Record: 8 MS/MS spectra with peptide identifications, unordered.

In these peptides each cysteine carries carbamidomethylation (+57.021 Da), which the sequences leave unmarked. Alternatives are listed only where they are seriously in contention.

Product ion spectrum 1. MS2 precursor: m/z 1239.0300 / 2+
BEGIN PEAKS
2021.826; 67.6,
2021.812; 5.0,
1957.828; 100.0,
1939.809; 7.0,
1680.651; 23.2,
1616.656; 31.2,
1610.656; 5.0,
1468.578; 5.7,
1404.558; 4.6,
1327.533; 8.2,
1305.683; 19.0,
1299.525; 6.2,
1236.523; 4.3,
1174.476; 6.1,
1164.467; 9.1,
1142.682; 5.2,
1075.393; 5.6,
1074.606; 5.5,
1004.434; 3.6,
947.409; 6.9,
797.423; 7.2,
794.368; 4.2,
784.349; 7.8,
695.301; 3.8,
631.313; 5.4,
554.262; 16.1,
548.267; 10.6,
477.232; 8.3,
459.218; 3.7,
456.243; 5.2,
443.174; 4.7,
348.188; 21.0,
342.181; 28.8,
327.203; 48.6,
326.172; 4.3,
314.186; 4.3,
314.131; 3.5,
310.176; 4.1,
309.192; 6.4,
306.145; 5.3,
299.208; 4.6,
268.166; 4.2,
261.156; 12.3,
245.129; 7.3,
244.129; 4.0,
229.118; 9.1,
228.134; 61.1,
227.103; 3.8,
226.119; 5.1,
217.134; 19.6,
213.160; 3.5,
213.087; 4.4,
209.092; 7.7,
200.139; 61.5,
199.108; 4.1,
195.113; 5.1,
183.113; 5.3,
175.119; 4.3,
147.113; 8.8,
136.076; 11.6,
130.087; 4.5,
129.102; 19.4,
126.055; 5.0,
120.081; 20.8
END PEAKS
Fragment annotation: immonium F at 120.081 | y1-H2O at 129.102 | y1-NH3 at 130.087 | immonium Y at 136.076 | y1 at 147.113 | int PP at 195.113 | int EP-CO at 199.108 | a2 at 200.139 | int EP-H2O at 209.092 | int PD at 213.087 | int LV at 213.160 | int PF-CO at 217.134 | int EP at 227.103 | b2 at 228.134 | int VE at 229.118 | y2-NH3 at 244.129 | int PF at 245.129 | y2 at 261.156 | a3 at 299.208 | b3-H2O at 309.192 | b3-NH3 at 310.176 | int VEP at 326.172 | b3 at 327.203 | int PPF at 342.181 | y3 at 348.188 | int PDTE at 443.174 | b4 at 456.243 | y4-H2O at 459.218 | y4 at 477.232 | y5 at 548.267 | int PPFPD at 554.262 | y6 at 695.301 | y7-CH4SO at 794.368 | b7 at 797.423 | y10-CH4SO at 1174.476 | y12 at 1468.578 | y14-CH4SO at 1616.656 | y14 at 1680.651 | y17-CH4SO at 1957.828 | y17 at 2021.826
Assignment: NLVEPPFPDTEYGCYM(+15.99)AESNK, near certain, 99%

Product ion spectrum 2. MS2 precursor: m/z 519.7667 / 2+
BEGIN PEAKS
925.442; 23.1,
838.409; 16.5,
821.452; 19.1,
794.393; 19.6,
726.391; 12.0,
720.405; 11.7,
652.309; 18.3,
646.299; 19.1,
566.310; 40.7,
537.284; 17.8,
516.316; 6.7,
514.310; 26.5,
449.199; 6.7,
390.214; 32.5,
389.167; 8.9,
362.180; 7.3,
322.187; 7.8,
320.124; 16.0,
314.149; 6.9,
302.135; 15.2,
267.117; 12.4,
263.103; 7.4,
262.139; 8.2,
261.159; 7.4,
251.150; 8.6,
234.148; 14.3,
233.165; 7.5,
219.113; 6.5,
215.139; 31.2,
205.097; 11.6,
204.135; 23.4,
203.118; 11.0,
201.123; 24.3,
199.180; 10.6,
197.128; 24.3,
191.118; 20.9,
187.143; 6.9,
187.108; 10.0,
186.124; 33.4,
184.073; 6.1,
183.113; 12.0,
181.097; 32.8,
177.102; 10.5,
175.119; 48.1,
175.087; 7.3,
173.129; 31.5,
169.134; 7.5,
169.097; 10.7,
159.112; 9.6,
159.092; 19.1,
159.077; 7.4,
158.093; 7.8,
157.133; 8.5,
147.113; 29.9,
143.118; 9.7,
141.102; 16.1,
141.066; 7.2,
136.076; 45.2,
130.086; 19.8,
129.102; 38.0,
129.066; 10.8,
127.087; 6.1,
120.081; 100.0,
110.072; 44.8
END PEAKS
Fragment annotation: immonium F at 120.081 | y1-H2O at 129.102 | y1-NH3 at 130.086 | y1 at 147.113 | immonium W at 159.092 | a2 at 173.129 | b2-H2O at 183.113 | y2-H2O at 186.124 | y2-NH3 at 187.108 | b2 at 201.123 | y2 at 204.135 | int SVD at 302.135 | int SSVD at 389.167 | y3 at 390.214 | y4 at 537.284 | y5 at 652.309 | y7 at 838.409 | y8 at 925.442
Assignment: ISSVDFWGK, near certain, 99%

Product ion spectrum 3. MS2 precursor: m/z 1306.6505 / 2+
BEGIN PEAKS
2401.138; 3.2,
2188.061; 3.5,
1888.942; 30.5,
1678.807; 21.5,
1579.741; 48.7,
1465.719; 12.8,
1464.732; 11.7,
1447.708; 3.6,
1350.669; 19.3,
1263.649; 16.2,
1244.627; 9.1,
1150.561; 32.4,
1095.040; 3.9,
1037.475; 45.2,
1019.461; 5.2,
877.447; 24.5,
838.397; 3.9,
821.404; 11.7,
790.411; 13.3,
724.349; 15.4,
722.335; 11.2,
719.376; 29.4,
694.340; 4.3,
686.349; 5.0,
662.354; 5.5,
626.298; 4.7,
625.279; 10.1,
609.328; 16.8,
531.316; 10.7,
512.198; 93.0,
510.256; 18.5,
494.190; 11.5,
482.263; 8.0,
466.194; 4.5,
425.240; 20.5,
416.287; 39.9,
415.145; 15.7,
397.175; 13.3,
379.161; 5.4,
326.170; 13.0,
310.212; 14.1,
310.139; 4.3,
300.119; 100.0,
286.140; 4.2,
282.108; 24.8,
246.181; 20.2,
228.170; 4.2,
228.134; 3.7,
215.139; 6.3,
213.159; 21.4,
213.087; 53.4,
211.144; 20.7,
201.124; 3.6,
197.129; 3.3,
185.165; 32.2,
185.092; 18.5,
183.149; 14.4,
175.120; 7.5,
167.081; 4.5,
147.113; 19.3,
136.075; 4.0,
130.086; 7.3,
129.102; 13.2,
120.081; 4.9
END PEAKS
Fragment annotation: y1-H2O at 129.102 | y1-NH3 at 130.086 | y1 at 147.113 | int PS-H2O at 167.081 | int LP-CO at 183.149 | int PS at 185.092 | a2 at 185.165 | int SL at 201.124 | int LP at 211.144 | int PD at 213.087 | b2 at 213.159 | y2-H2O at 228.170 | y2 at 246.181 | int DPS-H2O at 282.108 | int DGI at 286.140 | int DPS at 300.119 | int PDP at 310.139 | b3 at 310.212 | int LPD at 326.170 | int PDPS at 397.175 | int DPSD at 415.145 | y4 at 416.287 | b4 at 425.240 | int PSDPL at 510.256 | int PDPSD at 512.198 | y5 at 531.316 | b6 at 609.328 | y6 at 662.354 | y7 at 719.376 | b7 at 724.349 | y8 at 790.411 | b8 at 821.404 | y9 at 877.447 | y10-H2O at 1019.461 | y10 at 1037.475 | y11 at 1150.561 | b12-H2O at 1244.627 | y12 at 1263.649 | y13 at 1350.669 | y14-NH3 at 1447.708 | y14 at 1464.732 | y15 at 1579.741 | y16 at 1678.807 | y18 at 1888.942 | y21 at 2188.061
Assignment: VLPDPSDPLVDNSLLCSAGMDGIVK, near certain, 99%

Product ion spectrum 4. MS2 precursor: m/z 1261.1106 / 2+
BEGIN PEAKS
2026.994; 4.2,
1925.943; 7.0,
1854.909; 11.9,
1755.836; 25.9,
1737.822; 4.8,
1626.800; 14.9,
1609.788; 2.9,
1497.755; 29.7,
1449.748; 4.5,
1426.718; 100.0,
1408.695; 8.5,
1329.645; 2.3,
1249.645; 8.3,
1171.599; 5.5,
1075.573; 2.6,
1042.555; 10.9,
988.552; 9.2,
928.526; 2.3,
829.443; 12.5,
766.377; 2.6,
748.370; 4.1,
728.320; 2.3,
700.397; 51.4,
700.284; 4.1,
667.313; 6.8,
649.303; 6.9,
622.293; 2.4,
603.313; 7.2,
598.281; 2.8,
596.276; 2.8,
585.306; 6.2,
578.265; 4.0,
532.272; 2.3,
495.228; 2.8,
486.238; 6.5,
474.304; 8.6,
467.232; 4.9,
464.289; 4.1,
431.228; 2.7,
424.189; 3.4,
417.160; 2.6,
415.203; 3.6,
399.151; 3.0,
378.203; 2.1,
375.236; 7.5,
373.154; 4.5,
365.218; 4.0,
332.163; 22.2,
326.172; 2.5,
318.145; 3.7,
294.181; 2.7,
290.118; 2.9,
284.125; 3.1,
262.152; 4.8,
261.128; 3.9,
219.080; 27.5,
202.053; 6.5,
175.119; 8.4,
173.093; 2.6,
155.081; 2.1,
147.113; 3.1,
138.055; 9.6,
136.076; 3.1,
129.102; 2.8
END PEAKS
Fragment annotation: immonium Y at 136.076 | b2-CH4SO at 155.081 | int TA at 173.093 | y1 at 175.119 | b2 at 219.080 | int M(+15.99)L at 261.128 | y2 at 262.152 | int VEP at 326.172 | b3 at 332.163 | y3 at 375.236 | int LYT at 378.203 | int M(+15.99)LY at 424.189 | b4-CH4SO at 431.228 | a4 at 467.232 | y4 at 474.304 | b4 at 495.228 | b5-H2O at 578.265 | b5 at 596.276 | int PSAENV at 598.281 | b6-CH4SO at 603.313 | b6-H2O at 649.303 | b6 at 667.313 | y6 at 700.397 | b7-H2O at 748.370 | b7 at 766.377 | y7 at 829.443 | y9 at 1042.555 | y10 at 1171.599 | y13-H2O at 1408.695 | y13 at 1426.718 | y14 at 1497.755 | y15 at 1626.800 | y16-H2O at 1737.822 | y16 at 1755.836 | y17 at 1854.909 | y18 at 1925.943 | y19 at 2026.994
Assignment: AM(+15.99)LYTAVEEAPSAENVEPEVLSR, near certain, 99%

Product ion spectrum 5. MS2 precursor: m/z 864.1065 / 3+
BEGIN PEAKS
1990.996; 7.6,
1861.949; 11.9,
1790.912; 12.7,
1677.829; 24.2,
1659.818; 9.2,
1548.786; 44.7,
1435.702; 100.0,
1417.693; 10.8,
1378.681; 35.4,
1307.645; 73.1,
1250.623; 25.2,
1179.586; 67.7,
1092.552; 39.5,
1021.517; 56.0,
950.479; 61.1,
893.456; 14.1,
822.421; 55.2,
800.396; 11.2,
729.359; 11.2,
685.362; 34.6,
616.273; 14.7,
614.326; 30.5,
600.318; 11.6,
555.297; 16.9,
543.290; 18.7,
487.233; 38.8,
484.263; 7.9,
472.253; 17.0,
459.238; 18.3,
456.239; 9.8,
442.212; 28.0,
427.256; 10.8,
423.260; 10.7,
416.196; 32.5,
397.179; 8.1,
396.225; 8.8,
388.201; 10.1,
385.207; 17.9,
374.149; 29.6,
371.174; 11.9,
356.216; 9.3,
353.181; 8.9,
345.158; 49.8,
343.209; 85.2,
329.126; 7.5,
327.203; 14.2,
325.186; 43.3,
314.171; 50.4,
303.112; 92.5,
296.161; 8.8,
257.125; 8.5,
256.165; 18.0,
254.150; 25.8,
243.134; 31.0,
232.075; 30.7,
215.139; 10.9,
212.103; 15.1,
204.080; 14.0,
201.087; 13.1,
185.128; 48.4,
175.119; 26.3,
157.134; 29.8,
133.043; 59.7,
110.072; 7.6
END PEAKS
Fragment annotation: immonium H at 110.072 | immonium C(cam) at 133.043 | a2 at 157.134 | y1 at 175.119 | b2 at 185.128 | int EA at 201.087 | int AC-CO at 204.080 | int LE-CO at 215.139 | int AC at 232.075 | int LE at 243.134 | int AAL at 256.165 | int GAGA at 257.125 | int ALE-H2O at 296.161 | int ACA at 303.112 | int ALE at 314.171 | y3 at 343.209 | b3 at 345.158 | int LEL at 356.216 | int ACAA at 374.149 | int AALE at 385.207 | a4 at 388.201 | b4 at 416.196 | int LEAL at 427.256 | a5 at 459.238 | y4 at 472.253 | b5 at 487.233 | y5 at 543.290 | b6 at 600.318 | y6 at 614.326 | y7 at 685.362 | b7 at 729.359 | b8 at 800.396 | y8 at 822.421 | y9 at 893.456 | y10 at 950.479 | y11 at 1021.517 | y12 at 1092.552 | y13 at 1179.586 | y14 at 1250.623 | y15 at 1307.645 | y16 at 1378.681 | y17-H2O at 1417.693 | y17 at 1435.702 | y18 at 1548.786 | y19-H2O at 1659.818 | y19 at 1677.829 | y20 at 1790.912 | y21 at 1861.949 | y22 at 1990.996
Assignment: LACAALEALELGAGASAAGAHAAAEPAR, near certain, 99%

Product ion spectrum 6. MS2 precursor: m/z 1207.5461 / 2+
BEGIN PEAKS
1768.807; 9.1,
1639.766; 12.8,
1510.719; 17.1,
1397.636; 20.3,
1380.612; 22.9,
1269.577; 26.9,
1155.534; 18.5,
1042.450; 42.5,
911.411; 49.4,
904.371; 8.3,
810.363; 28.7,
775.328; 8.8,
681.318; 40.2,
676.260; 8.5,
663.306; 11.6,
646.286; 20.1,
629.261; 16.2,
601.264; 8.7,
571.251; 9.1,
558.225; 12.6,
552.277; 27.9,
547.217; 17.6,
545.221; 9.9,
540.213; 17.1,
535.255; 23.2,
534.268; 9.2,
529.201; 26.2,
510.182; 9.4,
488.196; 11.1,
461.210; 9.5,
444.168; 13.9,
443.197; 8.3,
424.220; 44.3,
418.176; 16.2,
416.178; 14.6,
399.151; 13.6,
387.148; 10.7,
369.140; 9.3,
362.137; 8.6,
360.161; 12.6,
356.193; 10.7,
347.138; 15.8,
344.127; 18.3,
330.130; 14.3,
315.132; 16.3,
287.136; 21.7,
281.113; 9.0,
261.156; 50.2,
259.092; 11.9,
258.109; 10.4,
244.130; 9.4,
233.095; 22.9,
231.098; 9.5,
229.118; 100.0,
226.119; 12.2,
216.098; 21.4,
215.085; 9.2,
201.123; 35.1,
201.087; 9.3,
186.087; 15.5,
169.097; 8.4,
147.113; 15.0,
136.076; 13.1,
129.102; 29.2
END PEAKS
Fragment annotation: y1-H2O at 129.102 | immonium Y at 136.076 | y1 at 147.113 | int NA at 186.087 | int AE at 201.087 | a2 at 201.123 | int MT-H2O at 215.085 | int TN at 216.098 | b2 at 229.118 | int TE at 231.098 | int MT at 233.095 | y2-NH3 at 244.130 | int EQ at 258.109 | int EE at 259.092 | y2 at 261.156 | int TNA at 287.136 | int NAE at 315.132 | int AEE at 330.130 | int EMT-H2O at 344.127 | int MTN at 347.138 | int IQN at 356.193 | b3 at 360.161 | int EMT at 362.137 | int EEQ-H2O at 369.140 | int EEQ at 387.148 | int TNAE at 416.178 | int MTNA at 418.176 | y3 at 424.220 | b4-H2O at 443.197 | b4 at 461.210 | int TEEQ at 488.196 | y4-H2O at 534.268 | y4-NH3 at 535.255 | y4 at 552.277 | b5-NH3 at 558.225 | b6-NH3 at 629.261 | b6 at 646.286 | y5-H2O at 663.306 | y5 at 681.318 | b7 at 775.328 | y6 at 810.363 | b8 at 904.371 | y7 at 911.411 | y8 at 1042.450 | y9 at 1155.534 | y10 at 1269.577 | y11-NH3 at 1380.612 | y11 at 1397.636 | y12 at 1510.719 | y13 at 1639.766 | y14 at 1768.807
Assignment: VEMTNAEEIQNLMTEEQYNK, near certain, 99%

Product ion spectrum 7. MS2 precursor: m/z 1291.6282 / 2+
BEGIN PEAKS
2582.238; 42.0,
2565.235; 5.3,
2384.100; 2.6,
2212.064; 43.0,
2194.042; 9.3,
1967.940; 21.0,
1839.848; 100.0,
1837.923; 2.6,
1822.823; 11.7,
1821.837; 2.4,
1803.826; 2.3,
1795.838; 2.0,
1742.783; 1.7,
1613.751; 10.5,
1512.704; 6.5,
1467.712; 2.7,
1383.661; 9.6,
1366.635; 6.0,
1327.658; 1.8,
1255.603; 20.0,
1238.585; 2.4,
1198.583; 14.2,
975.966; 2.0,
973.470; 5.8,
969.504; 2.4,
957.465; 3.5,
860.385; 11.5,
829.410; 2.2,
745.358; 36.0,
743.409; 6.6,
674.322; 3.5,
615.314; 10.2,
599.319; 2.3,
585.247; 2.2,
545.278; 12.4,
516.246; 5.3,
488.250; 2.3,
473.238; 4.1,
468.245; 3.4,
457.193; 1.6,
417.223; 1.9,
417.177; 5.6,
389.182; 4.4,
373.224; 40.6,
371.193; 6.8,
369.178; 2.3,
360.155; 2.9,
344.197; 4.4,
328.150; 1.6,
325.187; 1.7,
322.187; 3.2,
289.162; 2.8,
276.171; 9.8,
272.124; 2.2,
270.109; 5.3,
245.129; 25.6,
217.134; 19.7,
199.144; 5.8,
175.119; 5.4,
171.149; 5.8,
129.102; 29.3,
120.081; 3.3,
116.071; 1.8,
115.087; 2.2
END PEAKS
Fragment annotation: immonium F at 120.081 | a2 at 171.149 | y1 at 175.119 | b2 at 199.144 | int PF-CO at 217.134 | int PF at 245.129 | int GDP at 270.109 | int VGD at 272.124 | int FK at 276.171 | y2 at 289.162 | int PET at 328.150 | int DPF at 360.155 | int VGDP at 369.178 | b4 at 371.193 | int PFK at 373.224 | int GDPF at 417.177 | y3 at 417.223 | int PETE at 457.193 | b5 at 468.245 | int DPFK at 488.250 | y4 at 545.278 | int PFKPE at 599.319 | b6 at 615.314 | y5 at 674.322 | b7 at 743.409 | y6 at 745.358 | y7 at 860.385 | b9 at 969.504 | y8 at 973.470 | y17-NH3++ at 975.966 | y10 at 1198.583 | y11-NH3 at 1238.585 | y11 at 1255.603 | b12 at 1327.658 | y12-NH3 at 1366.635 | y12 at 1383.661 | y13 at 1512.704 | y14 at 1613.751 | y15 at 1742.783 | y16-H2O at 1821.837 | y16-NH3 at 1822.823 | y16 at 1839.848 | y17 at 1967.940 | y19-H2O at 2194.042 | y19 at 2212.064 | y21 at 2384.100 | precursor at 2582.238
Assignment: VVGDPFKPETEQGPQIDAEQQNR, near certain, 99%

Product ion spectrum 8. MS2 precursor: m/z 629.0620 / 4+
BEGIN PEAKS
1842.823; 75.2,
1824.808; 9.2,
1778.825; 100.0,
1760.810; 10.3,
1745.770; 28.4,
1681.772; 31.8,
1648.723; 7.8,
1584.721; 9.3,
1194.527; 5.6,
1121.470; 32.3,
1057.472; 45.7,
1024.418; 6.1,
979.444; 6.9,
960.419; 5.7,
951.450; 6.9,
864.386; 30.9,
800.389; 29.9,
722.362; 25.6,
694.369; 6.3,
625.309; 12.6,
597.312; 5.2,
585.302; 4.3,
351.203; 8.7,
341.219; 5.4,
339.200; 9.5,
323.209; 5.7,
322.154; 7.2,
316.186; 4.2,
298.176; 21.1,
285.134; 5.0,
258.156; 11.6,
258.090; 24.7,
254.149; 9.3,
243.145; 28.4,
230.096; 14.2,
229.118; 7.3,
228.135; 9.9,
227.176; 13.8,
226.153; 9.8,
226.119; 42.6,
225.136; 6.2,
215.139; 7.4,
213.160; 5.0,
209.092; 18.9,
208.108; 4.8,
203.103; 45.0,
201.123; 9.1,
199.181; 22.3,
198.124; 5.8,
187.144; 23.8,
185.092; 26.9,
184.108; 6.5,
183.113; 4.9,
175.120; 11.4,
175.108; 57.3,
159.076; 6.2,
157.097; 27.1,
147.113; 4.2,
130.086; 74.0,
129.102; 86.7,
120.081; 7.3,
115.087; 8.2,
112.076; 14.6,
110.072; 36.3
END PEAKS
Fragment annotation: immonium H at 110.072 | immonium F at 120.081 | a2 at 175.108 | y1 at 175.120 | b2-H2O at 185.092 | b2 at 203.103 | int PGV at 254.149 | y2-CH4SO at 258.156 | b3-H2O at 298.176 | b3 at 316.186 | y2 at 322.154 | int KPP at 323.209 | int ILN at 341.219 | int PPGV at 351.203 | int PPGVSF at 585.302 | int PGVSFH at 625.309 | y7-CH4SO at 800.389 | y7 at 864.386 | y8-CH4SO at 960.419 | y8 at 1024.418 | y9-CH4SO at 1057.472 | y9 at 1121.470 | y10-CH4SO at 1194.527 | y14-CH4SO at 1584.721 | y14 at 1648.723 | y15-CH4SO at 1681.772 | y15 at 1745.770 | y16-CH4SO at 1778.825 | y16-H2O at 1824.808 | y16 at 1842.823
Assignment: TTILNKPPGVSFHPCPTTNEM(+15.99)R, very likely, 90%

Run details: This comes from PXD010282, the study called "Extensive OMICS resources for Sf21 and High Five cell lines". Species in the dataset: Spodoptera frugiperda and Trichoplusia ni. Proteins were subjected to digestion with trypsin. These are deconvoluted peaks, so an ion of higher charge, the precursor included, can appear at its 1+ m/z.